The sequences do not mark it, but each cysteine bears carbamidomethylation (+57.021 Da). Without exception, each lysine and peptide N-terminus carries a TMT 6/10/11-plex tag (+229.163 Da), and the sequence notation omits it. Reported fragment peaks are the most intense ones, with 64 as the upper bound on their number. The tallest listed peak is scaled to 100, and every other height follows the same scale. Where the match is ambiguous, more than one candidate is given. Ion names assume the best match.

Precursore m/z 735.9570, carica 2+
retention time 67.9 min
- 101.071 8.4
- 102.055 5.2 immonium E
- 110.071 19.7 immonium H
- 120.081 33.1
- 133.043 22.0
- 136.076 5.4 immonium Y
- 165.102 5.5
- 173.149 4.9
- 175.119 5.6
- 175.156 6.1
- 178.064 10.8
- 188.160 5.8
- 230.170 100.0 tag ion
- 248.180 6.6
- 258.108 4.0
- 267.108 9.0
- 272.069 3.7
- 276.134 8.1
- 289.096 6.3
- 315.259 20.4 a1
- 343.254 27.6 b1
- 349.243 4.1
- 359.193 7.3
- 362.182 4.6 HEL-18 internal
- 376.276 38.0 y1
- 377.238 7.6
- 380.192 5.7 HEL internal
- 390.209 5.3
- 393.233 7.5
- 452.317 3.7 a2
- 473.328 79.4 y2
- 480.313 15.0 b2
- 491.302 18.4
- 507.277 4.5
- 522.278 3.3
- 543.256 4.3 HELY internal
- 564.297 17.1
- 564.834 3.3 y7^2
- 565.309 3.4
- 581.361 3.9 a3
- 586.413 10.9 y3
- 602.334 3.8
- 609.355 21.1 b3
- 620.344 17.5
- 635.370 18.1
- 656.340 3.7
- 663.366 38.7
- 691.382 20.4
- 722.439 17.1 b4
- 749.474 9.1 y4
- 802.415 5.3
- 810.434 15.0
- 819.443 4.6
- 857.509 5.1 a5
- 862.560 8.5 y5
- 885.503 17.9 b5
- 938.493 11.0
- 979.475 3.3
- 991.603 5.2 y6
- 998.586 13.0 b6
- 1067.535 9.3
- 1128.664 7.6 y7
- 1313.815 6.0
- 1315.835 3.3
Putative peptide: IHELYLPK
Conf.: 99%
Theoretical neutral mass: 1469.9012 Da
Cleavages seen: 7 of 7
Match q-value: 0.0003
Observed mass: 1469.899 Da
Residues whose order the peaks leave open: none
Further peaks fit a co-eluting peptide: YNGVFQECCQAEDK, 3+, precursor 736.02. Ions: 491.30 is y2 | 507.28 is b2 | 564.30 is b3 | 620.34 is y3 | 663.37 is b4 | 691.38 is y4 | 810.43 is b5 | 819.44 is y5 | 938.49 is b6 | 979.48 is y6 | 1067.54 is b7

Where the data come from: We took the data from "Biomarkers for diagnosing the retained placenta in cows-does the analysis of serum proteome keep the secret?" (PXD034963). The sample comes from Bos taurus. The sample: material: serum; time: 12-24 h after calving; mixed groups: retained placenta and physiologic puerperium samples plus pooled internal standard. enzyme=trypsin. Mass spectrometer used: Q Exactive.